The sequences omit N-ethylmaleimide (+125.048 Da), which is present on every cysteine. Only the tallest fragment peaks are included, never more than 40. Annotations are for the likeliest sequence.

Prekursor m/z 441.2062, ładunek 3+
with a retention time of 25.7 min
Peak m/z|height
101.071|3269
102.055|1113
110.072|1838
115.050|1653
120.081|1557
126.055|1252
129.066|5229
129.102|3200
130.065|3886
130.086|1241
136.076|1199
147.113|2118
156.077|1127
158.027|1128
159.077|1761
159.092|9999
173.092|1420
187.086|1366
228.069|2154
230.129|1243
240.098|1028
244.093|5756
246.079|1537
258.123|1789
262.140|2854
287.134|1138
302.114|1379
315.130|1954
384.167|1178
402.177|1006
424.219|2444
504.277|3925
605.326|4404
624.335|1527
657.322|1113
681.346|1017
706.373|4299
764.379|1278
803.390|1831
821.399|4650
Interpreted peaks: 101.07 = a_2 | 129.07 = b_2 | 129.10 = y_1-H2O | 130.09 = y_1-NH3 | 147.11 = y_1 | 159.09 = imm(W) | 230.13 = internal AW-CO | 244.09 = b_3 | 258.12 = internal AW | 262.14 = y_2 | 287.13 = a_4 | 302.11 = internal WD | 315.13 = b_4 | 504.28 = y_3 | 605.33 = y_4 | 706.37 = y_5 | 803.39 = y_6-H2O | 821.40 = y_6
Candidates, best first: {"AGDAWDTTK(+114.04)DK": 0.99}
Mods: a diglycine remnant of ubiquitin on K9; Chemical formula: C55H84N16O22; Precursor error: +1.6 ppm; Bonds covered: 9 of 10; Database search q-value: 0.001; Source protein: Plant Late Embryo Abundant (LEA) related (lea-1, H2FLL1); Protein's organism: Caenorhabditis elegans

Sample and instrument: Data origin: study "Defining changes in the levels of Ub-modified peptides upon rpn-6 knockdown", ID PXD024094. The sample originates from Caenorhabditis elegans. Sample details: material: whole worms; genotype: wild type; time: day 5 of adulthood; extract: diGly (K-ε-GG) peptide enrichment; treatment: vector RNAi (control). The digest was prepared with trypsin. The spectra come from Q Exactive HF, and fragmentation was by HCD.